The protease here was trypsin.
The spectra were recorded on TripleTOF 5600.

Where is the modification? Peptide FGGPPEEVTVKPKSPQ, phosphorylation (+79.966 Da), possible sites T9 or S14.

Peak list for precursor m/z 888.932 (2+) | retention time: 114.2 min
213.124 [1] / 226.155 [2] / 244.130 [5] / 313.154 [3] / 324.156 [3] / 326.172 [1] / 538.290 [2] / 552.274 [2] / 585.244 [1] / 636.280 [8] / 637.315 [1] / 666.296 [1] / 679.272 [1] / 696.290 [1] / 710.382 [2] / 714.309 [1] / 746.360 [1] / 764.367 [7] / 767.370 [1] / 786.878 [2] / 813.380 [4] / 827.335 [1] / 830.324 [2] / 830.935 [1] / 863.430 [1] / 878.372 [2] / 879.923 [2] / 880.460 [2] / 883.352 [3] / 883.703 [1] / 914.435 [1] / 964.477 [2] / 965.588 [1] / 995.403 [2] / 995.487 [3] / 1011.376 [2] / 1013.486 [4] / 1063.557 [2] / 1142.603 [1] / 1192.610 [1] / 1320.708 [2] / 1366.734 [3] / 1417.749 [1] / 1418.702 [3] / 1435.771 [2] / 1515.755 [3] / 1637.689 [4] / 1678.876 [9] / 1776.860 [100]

It is S14, and not T9, that fits y5 at 636.280, y6 at 764.367 and b10 at 1013.486. It sits on S14: FGGPPEEVTVKPKS(+79.97)PQ.

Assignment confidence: secure, 99%
Annotation:
  244.130 y2
  313.154 y3-H3PO4
  324.156 int PPE
  538.290 y5-H3PO4
  636.280 y5
  696.290 b7-H2O
  714.309 b7
  746.360 y6-H2O
  764.367 y6
  767.370 b14++
  786.878 y14++
  813.380 b8
  863.430 y7
  879.923 precursor-H2O++
  914.435 b9
  964.477 y8
  965.588 y9-H3PO4
  995.487 b10-H2O
  1013.486 b10
  1063.557 y9
  1192.610 y10
  1320.708 y12-H3PO4
  1366.734 b13
  1417.749 y13-H3PO4
  1418.702 y12
  1435.771 b14-H3PO4
  1515.755 y13
  1776.860 precursor